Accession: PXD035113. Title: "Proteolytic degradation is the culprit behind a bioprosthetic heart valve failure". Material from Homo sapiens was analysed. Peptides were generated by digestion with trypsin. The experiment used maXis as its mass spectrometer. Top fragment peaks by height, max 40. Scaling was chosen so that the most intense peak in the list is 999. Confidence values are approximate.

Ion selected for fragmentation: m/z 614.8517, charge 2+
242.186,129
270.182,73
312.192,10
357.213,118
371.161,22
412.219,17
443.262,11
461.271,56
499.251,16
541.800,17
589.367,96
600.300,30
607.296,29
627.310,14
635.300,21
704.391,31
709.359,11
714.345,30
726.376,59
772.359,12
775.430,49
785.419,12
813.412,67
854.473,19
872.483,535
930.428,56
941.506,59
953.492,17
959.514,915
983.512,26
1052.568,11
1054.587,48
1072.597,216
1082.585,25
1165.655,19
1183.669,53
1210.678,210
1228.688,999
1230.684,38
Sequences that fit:
* (cam)-VLSPADKTNVK (prob. 80%)
Fragment annotation: [(1228.688, "prec"), (959.514, "y9"), (872.483, "y8"), (1072.597, "y10"), (242.186, "a2"), (357.213, "b3"), (589.367, "y5"), (270.182, "b2"), (941.506, "y9-H2O"), (461.271, "y4"), (775.430, "y7"), (1054.587, "y10-H2O"), (704.391, "y6"), (983.512, "b9"), (1082.585, "b10"), (854.473, "y8-H2O"), (412.219, "int. PADK"), (541.800, "b10++"), (627.310, "int. PADKTN"), (443.262, "y4-H2O")]